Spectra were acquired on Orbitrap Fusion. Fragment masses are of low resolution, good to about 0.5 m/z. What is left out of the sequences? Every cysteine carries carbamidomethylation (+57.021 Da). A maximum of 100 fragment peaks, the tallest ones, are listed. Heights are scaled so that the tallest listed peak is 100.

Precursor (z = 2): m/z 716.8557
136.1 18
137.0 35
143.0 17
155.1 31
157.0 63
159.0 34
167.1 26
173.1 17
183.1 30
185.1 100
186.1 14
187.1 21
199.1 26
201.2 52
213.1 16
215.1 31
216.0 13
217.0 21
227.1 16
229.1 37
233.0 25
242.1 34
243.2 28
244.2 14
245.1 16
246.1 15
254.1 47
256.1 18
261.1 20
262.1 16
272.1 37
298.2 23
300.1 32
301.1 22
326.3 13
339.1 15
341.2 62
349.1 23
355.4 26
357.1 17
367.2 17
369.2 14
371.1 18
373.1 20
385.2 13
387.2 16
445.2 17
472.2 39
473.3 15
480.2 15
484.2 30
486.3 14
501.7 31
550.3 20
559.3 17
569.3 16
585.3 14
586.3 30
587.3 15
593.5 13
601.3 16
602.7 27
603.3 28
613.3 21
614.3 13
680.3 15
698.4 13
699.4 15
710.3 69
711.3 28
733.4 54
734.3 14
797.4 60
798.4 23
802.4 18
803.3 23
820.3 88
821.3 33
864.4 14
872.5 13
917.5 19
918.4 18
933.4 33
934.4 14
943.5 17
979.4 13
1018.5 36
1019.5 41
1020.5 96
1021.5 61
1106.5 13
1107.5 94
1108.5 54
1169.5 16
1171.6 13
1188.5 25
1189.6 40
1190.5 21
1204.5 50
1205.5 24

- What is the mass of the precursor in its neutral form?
  1431.697 Da, found by subtracting 1.00728 from the m/z and multiplying the difference by 2.

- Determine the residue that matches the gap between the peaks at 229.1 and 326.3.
  Delta = 97.2; match: proline (P) (residue mass 97.1).

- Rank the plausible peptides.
  IDPSSLSFNMWK[+8.0142] (confident)

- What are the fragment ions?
  - 137.0: y1-H2O
- 155.1: y1
- 159.0: W immonium
- 201.2: a2
- 229.1: b2
- 298.2: a3
- 326.3: b3
- 341.2: y2
- 385.2: a4
- 472.2: y3
- 473.3: y3 iso1
- 569.3: y4-NH3
- 585.3: a6
- 586.3: y4
- 587.3: y4 iso1
- 613.3: b6
- 733.4: y5
- 734.3: y5 iso1
- 802.4: y6-H2O
- 803.3: y6-NH3
- 820.3: y6
- 821.3: y6 iso1
- 933.4: y7
- 934.4: y7 iso1
- 1020.5: y8
- 1021.5: y8 iso1
- 1107.5: y9
- 1108.5: y9 iso1
- 1204.5: y10
- 1205.5: y10 iso1

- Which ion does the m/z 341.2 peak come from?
  m/z 341.2: y2, the last 2 residues (WK), charge 1+.

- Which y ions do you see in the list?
  y1, y2, y3, y4, y5, y6, y7, y8, y9 and y10.

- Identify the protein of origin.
  Scavenger receptor class B member 1 (SCARB1, Q8WTV0), residues 46 to 57.

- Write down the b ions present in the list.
  b2, b3 and b6.